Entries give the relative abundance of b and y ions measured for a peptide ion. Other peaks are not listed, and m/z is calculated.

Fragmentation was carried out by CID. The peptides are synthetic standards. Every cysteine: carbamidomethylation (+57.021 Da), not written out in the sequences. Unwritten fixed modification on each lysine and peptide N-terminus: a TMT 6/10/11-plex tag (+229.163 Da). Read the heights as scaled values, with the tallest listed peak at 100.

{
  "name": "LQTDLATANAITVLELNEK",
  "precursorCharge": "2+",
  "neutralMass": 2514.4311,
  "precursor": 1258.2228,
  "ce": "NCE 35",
  "peak_list": {"376.276": [10, "y1"], "471.313": [4, "b2"], "505.318": [8, "y2"], "572.361": [3, "b3"], "619.361": [7, "y3"], "644.390": [1, "y9^2"], "687.387": [31, "b4"], "732.445": [10, "y4"], "772.448": [2, "y12^2"], "800.472": [13, "b5"], "822.972": [1, "y13^2"], "861.488": [10, "y5"], "871.509": [18, "b6"], "915.033": [100, "y15^2"], "972.556": [11, "b7"], "974.572": [25, "y6"], "1023.070": [3, "y17^2"], "1043.593": [10, "b8"], "1073.640": [12, "y7"], "1157.636": [14, "b9"], "1174.688": [27, "y8"], "1228.673": [26, "b10"], "1287.772": [10, "y9"], "1341.758": [25, "b11"], "1358.809": [12, "y10"], "1442.805": [5, "b12"], "1472.852": [13, "y11"], "1541.874": [5, "b13"], "1543.889": [13, "y12"], "1644.937": [15, "y13"], "1654.958": [6, "b14"], "1715.974": [12, "y14"], "1784.000": [5, "b15"], "1829.058": [18, "y15"], "1897.084": [3, "b16"], "1944.085": [2, "y16"]}
}

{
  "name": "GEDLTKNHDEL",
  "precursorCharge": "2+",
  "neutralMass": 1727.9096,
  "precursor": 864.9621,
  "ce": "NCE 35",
  "peak_list": {"416.234": [6, "b2"], "513.230": [3, "y4"], "531.261": [42, "b3"], "551.829": [3, "b6^2"], "599.835": [1, "y8^2"], "608.851": [8, "b7^2"], "627.273": [2, "y5"], "644.345": [4, "b4"], "657.349": [1, "y9^2"], "677.380": [15, "b8^2"], "721.870": [3, "y10^2"], "734.893": [100, "b9^2"], "745.393": [4, "b5"], "799.415": [50, "b10^2"], "984.531": [4, "y6"], "1085.579": [5, "y7"], "1102.651": [5, "b6"], "1198.663": [29, "y8"], "1216.694": [5, "b7"], "1313.690": [5, "y9"]}
}

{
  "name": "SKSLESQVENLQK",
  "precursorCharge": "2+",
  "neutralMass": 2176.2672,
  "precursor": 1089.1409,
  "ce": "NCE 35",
  "peak_list": {"376.276": [29, "y1"], "504.334": [29, "y2"], "545.829": [1, "b6^2"], "609.858": [10, "b7^2"], "617.418": [21, "y3"], "659.393": [8, "b8^2"], "674.460": [18, "b2"], "723.914": [9, "b9^2"], "731.461": [56, "y4"], "761.492": [20, "b3"], "780.935": [28, "b10^2"], "837.477": [23, "b11^2"], "860.504": [39, "y5"], "874.576": [22, "b4"], "901.507": [17, "b12^2"], "931.043": [28, "y12^2"], "959.572": [29, "y6"], "1003.619": [100, "b5"], "1090.651": [2, "b6"], "1174.663": [74, "y8"], "1218.709": [39, "b7"], "1303.706": [23, "y9"], "1317.778": [32, "b8"], "1416.790": [15, "y10"], "1446.820": [51, "b9"], "1503.822": [26, "y11"], "1560.863": [29, "b10"], "1673.947": [26, "b11"], "1802.006": [32, "b12"], "1861.079": [2, "y12"]}
}

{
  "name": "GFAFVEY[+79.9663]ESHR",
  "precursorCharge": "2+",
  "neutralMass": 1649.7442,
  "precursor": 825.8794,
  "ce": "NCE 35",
  "peak_list": {"287.192": [17, "b1"], "312.178": [13, "y2"], "386.145": [1, "y5^2"], "399.210": [41, "y3"], "434.260": [48, "b2"], "450.666": [1, "y6^2"], "500.200": [2, "y7^2"], "505.297": [71, "b3"], "528.253": [16, "y4"], "573.734": [4, "y8^2"], "609.253": [2, "y9^2"], "652.366": [79, "b4"], "682.787": [3, "y10^2"], "738.824": [19, "b10^2"], "751.434": [65, "b5"], "771.282": [61, "y5"], "880.477": [100, "b6"], "900.325": [37, "y6"], "999.393": [55, "y7"], "1123.506": [20, "b7"], "1146.462": [76, "y8"], "1217.499": [44, "y9"], "1252.549": [64, "b8"], "1339.581": [11, "b9"], "1364.567": [16, "y10"], "1476.640": [34, "b10"]}
}

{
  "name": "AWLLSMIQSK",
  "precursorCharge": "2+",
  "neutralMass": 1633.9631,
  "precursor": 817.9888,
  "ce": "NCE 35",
  "peak_list": {"301.207": [28, "b1"], "376.276": [18, "y1"], "463.308": [39, "y2"], "487.287": [62, "b2"], "574.849": [14, "y8^2"], "591.366": [48, "y3"], "600.371": [83, "b3"], "704.450": [52, "y4"], "713.455": [77, "b4"], "800.487": [42, "b5"], "835.491": [36, "y5"], "922.523": [100, "y6"], "931.527": [29, "b6"], "1035.607": [82, "y7"], "1044.611": [39, "b7"], "1148.691": [45, "y8"], "1172.670": [22, "b8"], "1259.702": [10, "b9"], "1334.770": [37, "y9"]}
}

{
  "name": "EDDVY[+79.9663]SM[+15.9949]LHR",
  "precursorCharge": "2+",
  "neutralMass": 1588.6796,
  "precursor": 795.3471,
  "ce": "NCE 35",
  "peak_list": {"312.178": [7, "y2"], "359.213": [13, "b1"], "425.262": [6, "y3"], "451.683": [2, "y6^2"], "474.240": [57, "b2"], "501.217": [1, "y7^2"], "572.297": [6, "y4"], "589.267": [100, "b3"], "616.244": [2, "y9^2"], "659.329": [3, "y5"], "688.335": [13, "b4"], "708.291": [12, "b9^2"], "902.359": [8, "y6"], "931.365": [8, "b5"], "1001.427": [52, "y7"], "1018.397": [7, "b6"], "1116.454": [38, "y8"], "1165.432": [3, "b7"], "1231.481": [9, "y9"], "1278.516": [8, "b8"], "1415.575": [20, "b9"]}
}

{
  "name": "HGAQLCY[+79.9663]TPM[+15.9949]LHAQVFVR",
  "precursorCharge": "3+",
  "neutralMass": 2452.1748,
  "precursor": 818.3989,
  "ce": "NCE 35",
  "peak_list": {"248.147": [9, "b3^2"], "274.187": [2, "y2"], "312.177": [7, "b4^2"], "360.214": [3, "y6^2"], "367.229": [8, "b1"], "368.719": [6, "b5^2"], "421.256": [15, "y3"], "424.251": [2, "b2"], "428.743": [23, "y7^2"], "448.734": [7, "b6^2"], "485.285": [15, "y8^2"], "495.288": [13, "b3"], "520.324": [18, "y4"], "558.803": [5, "y9^2"], "570.249": [22, "b7^2"], "607.329": [58, "y10^2"], "620.773": [29, "b8^2"], "623.346": [19, "b4"], "648.383": [28, "y5"], "657.853": [15, "y11^2"], "669.299": [8, "b9^2"], "719.420": [75, "y6"], "736.430": [33, "b5"], "742.817": [47, "b10^2"], "779.368": [100, "y12^2"], "799.359": [43, "b11^2"], "856.479": [43, "y7"], "859.383": [12, "y13^2"], "867.888": [17, "b12^2"], "896.461": [11, "b6"], "903.407": [30, "b13^2"], "915.925": [9, "y14^2"], "967.436": [27, "b14^2"], "969.563": [25, "y8"], "979.954": [4, "y15^2"], "1015.473": [12, "y16^2"], "1016.970": [26, "b15^2"], "1043.984": [13, "y17^2"], "1090.505": [27, "b16^2"], "1116.598": [8, "y9"], "1139.491": [31, "b7"], "1213.651": [27, "y10"], "1240.538": [24, "b8"], "1314.699": [5, "y11"], "1484.626": [3, "b10"], "1557.728": [2, "y12"]}
}